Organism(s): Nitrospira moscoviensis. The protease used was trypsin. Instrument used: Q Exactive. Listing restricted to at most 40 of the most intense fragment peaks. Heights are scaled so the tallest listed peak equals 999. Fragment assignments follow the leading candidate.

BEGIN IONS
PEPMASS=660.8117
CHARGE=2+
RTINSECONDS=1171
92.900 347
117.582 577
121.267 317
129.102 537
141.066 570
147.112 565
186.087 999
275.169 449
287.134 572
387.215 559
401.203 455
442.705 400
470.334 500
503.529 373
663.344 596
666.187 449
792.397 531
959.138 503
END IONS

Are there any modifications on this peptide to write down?
No.

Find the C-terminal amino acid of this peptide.
K, lysine.

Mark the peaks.
147.112 -> y1 +K; 275.169 -> y2 +Q; 663.344 -> y6; 792.397 -> y7 +E; 186.087 -> b2 +AN; 287.134 -> b3 +T; 129.102 -> y1-H2O

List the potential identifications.
ANTGGQESGLMQK
Confidence in the match: 99%
Not ruled out: none in contention

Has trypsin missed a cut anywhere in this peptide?
There are none.

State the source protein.
Pyruvate:ferredoxin oxidoreductase, beta subunit (porB, A0A0K2G8G1), residues 162 to 174.

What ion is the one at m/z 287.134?
The ion at m/z 287.134 is b3, corresponding to the first 3 residues (ANT), charge 1+.